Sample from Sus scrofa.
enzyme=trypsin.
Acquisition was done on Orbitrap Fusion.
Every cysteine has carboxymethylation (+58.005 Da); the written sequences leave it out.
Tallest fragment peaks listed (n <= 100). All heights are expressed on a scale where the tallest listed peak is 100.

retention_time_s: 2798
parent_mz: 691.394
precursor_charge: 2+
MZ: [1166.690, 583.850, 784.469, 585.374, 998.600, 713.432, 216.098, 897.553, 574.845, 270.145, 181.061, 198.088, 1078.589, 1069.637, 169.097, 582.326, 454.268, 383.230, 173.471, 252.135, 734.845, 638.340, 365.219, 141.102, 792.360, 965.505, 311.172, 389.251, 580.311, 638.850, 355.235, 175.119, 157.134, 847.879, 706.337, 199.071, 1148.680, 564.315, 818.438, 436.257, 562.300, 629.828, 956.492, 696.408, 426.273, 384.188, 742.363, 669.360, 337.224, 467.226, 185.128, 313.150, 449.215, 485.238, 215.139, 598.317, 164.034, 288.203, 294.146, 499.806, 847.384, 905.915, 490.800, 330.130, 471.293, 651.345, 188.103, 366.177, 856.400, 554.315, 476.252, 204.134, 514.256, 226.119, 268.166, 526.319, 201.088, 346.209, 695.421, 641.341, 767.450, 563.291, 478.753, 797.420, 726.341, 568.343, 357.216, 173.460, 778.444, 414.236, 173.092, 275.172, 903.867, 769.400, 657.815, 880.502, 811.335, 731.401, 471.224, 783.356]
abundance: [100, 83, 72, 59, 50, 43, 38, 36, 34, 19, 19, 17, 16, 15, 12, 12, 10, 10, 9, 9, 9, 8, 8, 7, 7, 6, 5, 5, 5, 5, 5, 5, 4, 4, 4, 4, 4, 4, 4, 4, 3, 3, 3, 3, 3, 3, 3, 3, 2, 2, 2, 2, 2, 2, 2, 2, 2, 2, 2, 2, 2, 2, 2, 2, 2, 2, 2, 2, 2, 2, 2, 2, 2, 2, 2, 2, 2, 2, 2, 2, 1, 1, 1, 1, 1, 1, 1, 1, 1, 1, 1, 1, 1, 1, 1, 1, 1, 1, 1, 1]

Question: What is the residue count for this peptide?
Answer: It has 13 residues.

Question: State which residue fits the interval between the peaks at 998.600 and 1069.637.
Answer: Peak-to-peak difference 71.037; matches alanine (A), residue mass 71.037.

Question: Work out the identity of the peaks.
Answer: y11+ 1166.690, y11++ 583.850, y7+ 784.469, y5+ 585.374, y9+ 998.600, y6+ 713.432, b2+ 216.098, y8+ 897.553, y11-H2O++ 574.845, internal PAT 270.145, b2-H2O+ 198.088, y10+ 1069.637, internal PA 169.097, internal PATLAQ 582.326, internal PATLA 454.268, internal PATL 383.230, internal PAT-H2O 252.135, internal PA-CO 141.102, y3+ 389.251, b6-H2O+ 580.311, y1+ 175.119, internal LA-CO 157.134, b2-NH3+ 199.071, y11-H2O+ 1148.680, y6-NH3+ 696.408, b4+ 384.188, b7+ 669.360, b5-H2O+ 467.226, internal LA 185.128, b3+ 313.150, b5+ 485.238, internal TL 215.139, b6+ 598.317, y2+ 288.203, y9++ 499.806, y9-H2O++ 490.800, y4-NH3+ 471.293, b7-H2O+ 651.345, a2+ 188.103, b4-H2O+ 366.177, internal QP 226.119, y10-H2O++ 526.319, y6-H2O+ 695.421, y7-NH3+ 767.450, b8+ 797.420, y5-NH3+ 568.343, y6++ 357.216, internal TLAQ 414.236, internal AT 173.092

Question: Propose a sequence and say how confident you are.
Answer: SQPATLAQPVTIR
Conf.: 0.99